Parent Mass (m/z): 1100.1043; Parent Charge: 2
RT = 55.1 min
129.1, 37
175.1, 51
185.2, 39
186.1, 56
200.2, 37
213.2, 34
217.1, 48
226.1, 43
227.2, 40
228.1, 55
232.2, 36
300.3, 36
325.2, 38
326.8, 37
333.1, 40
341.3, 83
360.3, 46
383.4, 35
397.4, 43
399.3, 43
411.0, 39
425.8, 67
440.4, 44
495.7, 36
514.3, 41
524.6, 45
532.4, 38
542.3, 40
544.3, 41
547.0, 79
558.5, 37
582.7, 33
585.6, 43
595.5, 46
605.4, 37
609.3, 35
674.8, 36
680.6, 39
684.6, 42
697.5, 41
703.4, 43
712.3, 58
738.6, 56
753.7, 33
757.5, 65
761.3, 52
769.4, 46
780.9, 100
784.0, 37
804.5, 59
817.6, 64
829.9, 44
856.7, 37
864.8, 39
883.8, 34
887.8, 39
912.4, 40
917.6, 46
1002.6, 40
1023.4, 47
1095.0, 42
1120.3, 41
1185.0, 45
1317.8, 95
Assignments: 175.1: y1 | 232.2: y2 | 703.4: y7 | 804.5: y8 | 917.6: y9 | 1317.8: y13 | 228.1: b2 | 341.3: b3 | 542.3: b5 | 440.4: y4-H2O | 200.2: a2
Putative peptide: NLINSLVQGDEVITTSGLLGR
Posterior probability: 0.90
Mods: none
Calculated mass: 2198.1907 Da
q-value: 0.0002
Protein: Sec translocon accessory complex subunit YajC (yajC, P57234)
Protein positions: 52-72

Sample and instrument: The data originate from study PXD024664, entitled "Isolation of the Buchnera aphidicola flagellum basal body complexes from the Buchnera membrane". Taxon: Buchnera aphidicola str. APS (Acyrthosiphon pisum). The sample: strain: APS (symbiont of Acyrthosiphon pisum); material: Buchnera cells isolated from pea aphids; host: Acyrthosiphon pisum line LSR1, 4th instar. Proteolytic enzyme: trypsin. Instrument = Orbitrap Fusion. Low-resolution MS/MS; allow 0.5 m/z on fragment masses.